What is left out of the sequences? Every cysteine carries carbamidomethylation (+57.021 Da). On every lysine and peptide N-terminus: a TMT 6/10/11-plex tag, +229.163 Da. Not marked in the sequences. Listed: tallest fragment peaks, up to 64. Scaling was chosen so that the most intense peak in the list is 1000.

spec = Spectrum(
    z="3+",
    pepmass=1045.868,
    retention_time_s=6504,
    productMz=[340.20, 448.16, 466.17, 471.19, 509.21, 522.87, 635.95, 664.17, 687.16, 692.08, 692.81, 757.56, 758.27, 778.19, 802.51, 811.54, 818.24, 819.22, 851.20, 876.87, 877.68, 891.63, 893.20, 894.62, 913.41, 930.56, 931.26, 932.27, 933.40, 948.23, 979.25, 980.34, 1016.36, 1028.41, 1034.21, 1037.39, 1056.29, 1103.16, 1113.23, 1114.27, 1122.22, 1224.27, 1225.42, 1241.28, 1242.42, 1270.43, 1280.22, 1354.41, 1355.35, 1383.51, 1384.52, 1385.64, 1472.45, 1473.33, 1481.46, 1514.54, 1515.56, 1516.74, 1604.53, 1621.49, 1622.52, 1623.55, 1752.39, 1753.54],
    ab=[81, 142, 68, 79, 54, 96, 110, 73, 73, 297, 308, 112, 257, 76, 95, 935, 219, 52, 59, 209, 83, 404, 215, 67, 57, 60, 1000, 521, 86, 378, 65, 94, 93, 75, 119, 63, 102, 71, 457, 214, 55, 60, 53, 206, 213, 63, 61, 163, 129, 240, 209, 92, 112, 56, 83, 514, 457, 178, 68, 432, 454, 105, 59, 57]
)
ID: ETLNMLLPEIMPGLIQGYDNSESSVR
Chance of being right: 99%
PTMs: only the fixed ones; Formula: C133[13C]4H224N33[15N]O45S2; Calculated monoisotopic mass: 3134.5831 Da; Explained intensity: 76%; Cleavages seen: 17 of 25; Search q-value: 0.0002; Protein match: CLIP-associating protein 2 (Clasp2, Q8BRT1); Protein positions: 1204-1229; Order not shown by the fragments: E1-N4, P8-E9, P12-L14, S23-V25
Assigned peaks: 448.16 -> y4, 466.17 -> b6²⁺, 522.87 -> b7²⁺, 664.17 -> y6, 687.16 -> b4, 778.19 -> y7, 811.54 -> y15²⁺, 818.24 -> b5, 819.22 -> b5 13C, 876.87 -> y16²⁺, 891.63 -> b14²⁺, 893.20 -> y8, 913.41 -> b6-H2O, 931.26 -> b6, 932.27 -> b6 13C, 948.23 -> b15²⁺, 1016.36 -> a7, 1037.39 -> y19-H2O²⁺, 1056.29 -> y9, 1103.16 -> y20²⁺, 1113.23 -> y10, 1114.27 -> y10 13C, 1224.27 -> y11-NH3, 1225.42 -> y11-NH3 13C, 1241.28 -> y11, 1242.42 -> a9, 1270.43 -> b9, 1280.22 -> b21²⁺, 1354.41 -> y12, 1355.35 -> y12 13C, 1383.51 -> b10, 1384.52 -> b10 13C, 1481.46 -> b25²⁺, 1514.54 -> b11, 1515.56 -> b11 13C, 1604.53 -> y15-NH3, 1621.49 -> y15, 1622.52 -> y15 13C

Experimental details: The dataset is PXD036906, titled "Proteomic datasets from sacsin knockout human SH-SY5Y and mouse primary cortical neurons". Organism of origin: Mus musculus. Protease used: trypsin. Note that fragmentation was by CID. The fragment scans are low resolution (about ±0.5 m/z).